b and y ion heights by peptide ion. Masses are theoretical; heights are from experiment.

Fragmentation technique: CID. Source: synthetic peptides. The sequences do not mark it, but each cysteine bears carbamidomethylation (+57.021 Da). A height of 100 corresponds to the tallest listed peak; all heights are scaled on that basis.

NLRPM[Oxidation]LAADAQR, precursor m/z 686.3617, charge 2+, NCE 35
228.134;2 <b2>
303.178;1 <y2>
316.162;1 <y6^2>
371.207;1 <b6^2>
374.215;100 <y3>
384.235;17 <b3>
442.245;1 <b8^2>
446.221;1 <y8^2>
481.288;1 <b4>
489.242;3 <y4>
499.758;1 <b9^2>
535.277;2 <b10^2>
560.279;1 <y5>
572.798;2 <y10^2>
599.306;2 <b11^2>
628.324;2 <b5>
629.340;3 <y11^2>
631.316;4 <y6>
741.408;2 <b6>
744.400;3 <y7>
812.445;3 <b7>
883.482;5 <b8>
891.435;1 <y8>
988.488;22 <y9>
998.509;89 <b9>
1069.546;6 <b10>
1197.604;7 <b11>

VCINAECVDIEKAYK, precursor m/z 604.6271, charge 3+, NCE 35
255.158;1 <y4^2>
260.106;9 <b2>
310.176;1 <y2>
373.190;3 <b3>
376.221;1 <y6^2>
381.213;1 <y3>
483.269;2 <y8^2>
487.233;1 <b4>
509.308;3 <y4>
558.270;2 <b5>
563.284;4 <y9^2>
627.805;5 <y10^2>
638.351;2 <y5>
663.324;5 <y11^2>
687.313;2 <b6>
716.334;1 <b12^2>
720.345;30 <y12^2>
751.435;2 <y6>
751.853;2 <b13^2>
776.887;100 <y13^2>
833.384;2 <b14^2>
856.903;24 <y14^2>
866.462;3 <y7>
946.412;1 <b8>
965.530;2 <y8>
1061.439;2 <b9>
1125.561;1 <y9>
1174.523;1 <b10>
1254.604;1 <y10>
1303.566;1 <b11>
1325.641;1 <y11>

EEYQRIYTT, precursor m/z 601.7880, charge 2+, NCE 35
221.113;36 <y2>
259.092;5 <b2>
327.184;1 <y5^2>
384.177;18 <y3>
391.214;1 <y6^2>
422.156;2 <b3>
472.745;9 <y7^2>
491.735;10 <b7^2>
497.261;5 <y4>
537.267;1 <y8^2>
542.259;100 <b8^2>
550.214;4 <b4>
653.362;17 <y5>
706.315;8 <b5>
781.420;7 <y6>
819.400;27 <b6>
944.484;15 <y7>
982.463;59 <b7>
1083.510;6 <b8>

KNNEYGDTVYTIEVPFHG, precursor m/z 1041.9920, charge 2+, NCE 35
357.188;1 <b3>
360.167;3 <y3>
457.219;69 <y4>
486.231;3 <b4>
511.233;2 <b9^2>
556.288;25 <y5>
581.301;3 <y10^2>
643.288;4 <b11^2>
649.294;9 <b5>
685.330;17 <y6>
689.338;2 <y12^2>
699.830;4 <b12^2>
706.315;5 <b6>
717.849;3 <y13^2>
764.352;4 <b13^2>
798.414;15 <y7>
799.380;6 <y14^2>
821.342;31 <b7>
862.412;5 <b15^2>
899.462;32 <y8>
920.923;6 <y16^2>
922.390;9 <b8>
935.947;4 <b16^2>
977.945;29 <y17^2>
1004.476;55 <b17^2>
1021.458;26 <b9>
1062.526;34 <y9>
1161.594;11 <y10>
1184.522;19 <b10>
1262.642;30 <y11>
1285.570;12 <b11>
1377.668;7 <y12>
1398.654;23 <b12>
1434.690;21 <y13>
1527.696;28 <b13>
1597.753;18 <y14>
1626.765;100 <b14>
1723.817;2 <b15>
1726.796;2 <y15>
1840.839;4 <y16>
1870.886;12 <b16>
1954.882;3 <y17>